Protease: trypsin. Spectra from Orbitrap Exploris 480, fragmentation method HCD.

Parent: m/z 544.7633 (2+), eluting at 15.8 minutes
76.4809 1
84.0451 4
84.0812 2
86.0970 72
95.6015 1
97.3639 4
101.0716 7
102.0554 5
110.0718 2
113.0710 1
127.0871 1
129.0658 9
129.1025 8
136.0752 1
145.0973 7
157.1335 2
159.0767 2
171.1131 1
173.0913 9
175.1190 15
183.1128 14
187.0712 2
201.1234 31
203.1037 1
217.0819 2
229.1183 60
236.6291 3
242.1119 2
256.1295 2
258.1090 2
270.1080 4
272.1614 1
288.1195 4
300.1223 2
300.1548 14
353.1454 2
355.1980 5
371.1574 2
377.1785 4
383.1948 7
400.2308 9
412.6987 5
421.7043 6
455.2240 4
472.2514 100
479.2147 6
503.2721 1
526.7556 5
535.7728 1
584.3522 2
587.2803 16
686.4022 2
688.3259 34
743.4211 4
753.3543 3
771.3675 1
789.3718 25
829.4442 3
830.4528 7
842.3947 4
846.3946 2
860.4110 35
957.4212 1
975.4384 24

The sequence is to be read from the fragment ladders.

The precursor at m/z 544.7633 with charge 2+ has a neutral mass of 1087.512 Da.

y-ion ladder, read starting at the C-terminus, from H2O plus a proton (19.018):
y1 175.1190: +156.1012 = R
y ion 472.2514: +297.1324 = a stretch of undetermined residues
y ion 587.2803: +115.0289 = D
y ion 688.3259: +101.0456 = T
y ion 789.3718: +101.0459 = T
y ion 860.4110: +71.0392 = A
y ion 975.4384: +115.0274 = D
Remaining mass between the last y ion and MH+: 113.08 = L/I

Take a proton (1.007) as the start and read the b series from the N-terminus:
b2 229.1183: +228.1110 = a gap, perhaps D + L/I, or E + V, or M + P
b3 300.1548: +71.0365 = A

What the steps support is LDATTD[297.1324]R; they leave the rest open. L stands for leucine or isoleucine, which have the same mass.

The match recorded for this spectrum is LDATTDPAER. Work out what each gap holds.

PAE weighs 297.132, for the gap of 297.1324.
The whole peptide comes to 1087.515 Da, against 1087.512 measured.

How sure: 99%
Fragment assignments:
  84.0451 immonium E-H2O
  86.0970 immonium L/I
  102.0554 immonium E
  145.0973 internal-AT-CO
  159.0767 internal-DA-CO
  173.0913 internal-AT
  175.1190 y1
  187.0712 internal-DA
  201.1234 a2
  203.1037 internal-TT
  217.0819 internal-TD
  229.1183 b2
  270.1080 internal-DAT-H2O
  272.1614 a3
  288.1195 internal-DAT
  300.1548 b3
  383.1948 b4-H2O
  421.7043 y8-H2O++
  455.2240 y4-NH3
  472.2514 y4
  479.2147 y9-H2O++
  587.2803 y5
  688.3259 y6
  771.3675 y7-H2O
  789.3718 y7
  842.3947 y8-H2O
  860.4110 y8
  957.4212 y9-H2O
  975.4384 y9